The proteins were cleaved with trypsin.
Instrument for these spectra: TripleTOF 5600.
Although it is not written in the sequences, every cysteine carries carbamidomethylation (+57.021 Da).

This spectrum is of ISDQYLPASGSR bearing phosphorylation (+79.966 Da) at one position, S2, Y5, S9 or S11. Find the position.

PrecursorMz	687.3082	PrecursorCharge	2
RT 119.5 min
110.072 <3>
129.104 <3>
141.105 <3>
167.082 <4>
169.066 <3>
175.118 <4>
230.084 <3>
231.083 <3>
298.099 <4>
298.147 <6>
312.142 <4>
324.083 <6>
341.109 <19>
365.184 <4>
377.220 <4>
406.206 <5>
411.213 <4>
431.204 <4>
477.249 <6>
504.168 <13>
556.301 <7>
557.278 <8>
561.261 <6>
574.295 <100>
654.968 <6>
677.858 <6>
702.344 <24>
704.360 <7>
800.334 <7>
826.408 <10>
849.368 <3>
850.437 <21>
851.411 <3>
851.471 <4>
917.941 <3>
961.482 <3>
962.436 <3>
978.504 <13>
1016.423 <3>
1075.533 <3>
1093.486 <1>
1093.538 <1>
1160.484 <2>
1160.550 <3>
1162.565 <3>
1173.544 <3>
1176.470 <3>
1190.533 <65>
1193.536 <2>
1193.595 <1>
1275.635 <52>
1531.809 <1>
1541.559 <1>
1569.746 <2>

The fragment evidence, y8 at 850.437, y9 at 978.504 and y10 at 1093.538, agrees with S2 but not with Y5. The evidence from y6 at 574.295, y8 at 850.437 and y9 at 978.504 fits S2 and not S9. Take y6 at 574.295, y8 at 850.437 and y9 at 978.504: this evidence fits S2 and not S11. So it is S2: IS(+79.97)DQYLPASGSR.

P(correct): 99%
Peak assignments:
175.12	y1
406.21	y4
477.25	y5
557.28	y6-NH3
574.30	y6
702.34	b6-H3PO4
800.33	b6
850.44	y8
961.48	y9-NH3
978.50	y9
1075.53	y10-H2O
1093.54	y10
1162.57	y11-H3PO4